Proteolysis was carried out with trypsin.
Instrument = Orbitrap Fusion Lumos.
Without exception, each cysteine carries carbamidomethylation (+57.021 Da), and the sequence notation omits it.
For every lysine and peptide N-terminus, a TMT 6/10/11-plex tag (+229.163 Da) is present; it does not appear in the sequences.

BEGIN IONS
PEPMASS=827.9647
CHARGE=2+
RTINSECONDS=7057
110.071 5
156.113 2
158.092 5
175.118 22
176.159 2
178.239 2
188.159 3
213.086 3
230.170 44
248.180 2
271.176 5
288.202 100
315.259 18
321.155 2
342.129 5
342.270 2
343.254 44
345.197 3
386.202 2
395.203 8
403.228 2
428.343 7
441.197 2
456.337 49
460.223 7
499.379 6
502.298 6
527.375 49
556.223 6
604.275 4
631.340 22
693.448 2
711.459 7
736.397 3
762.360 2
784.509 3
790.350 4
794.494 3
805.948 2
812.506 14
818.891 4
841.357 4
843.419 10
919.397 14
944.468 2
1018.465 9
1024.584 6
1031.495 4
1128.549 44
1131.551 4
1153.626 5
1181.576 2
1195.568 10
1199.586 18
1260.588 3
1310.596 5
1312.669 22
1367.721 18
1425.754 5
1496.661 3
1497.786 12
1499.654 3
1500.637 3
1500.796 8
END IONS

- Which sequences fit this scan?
  LLAPSTPDEVDLR (0.99)

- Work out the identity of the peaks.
  158.092 is y(1)-NH3 | 175.118 is y(1) | 213.086 is int. PD | 230.170 is intact tag | 271.176 is y(2)-NH3 | 288.202 is y(2) | 315.259 is a(1) | 342.129 is int. PDE | 343.254 is b(1) | 386.202 is y(3)-NH3 | 403.228 is y(3) | 428.343 is a(2) | 441.197 is int. PDEV | 456.337 is b(2) | 499.379 is a(3) | 502.298 is y(4) | 527.375 is b(3) | 556.223 is int. PDEVD | 631.340 is y(5) | 693.448 is b(5)-H2O | 711.459 is b(5) | 784.509 is a(6) | 794.494 is b(6)-H2O | 812.506 is b(6) | 843.419 is y(7) | 944.468 is y(8) | 1024.584 is b(8) | 1031.495 is y(9) | 1128.549 is y(10) | 1153.626 is b(9) | 1181.576 is y(11)-H2O | 1199.586 is y(11) | 1312.669 is y(12) | 1367.721 is b(11)

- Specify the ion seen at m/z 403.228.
  That peak, m/z 403.228, is y(3): the last 3 residues (DLR), charge 1+.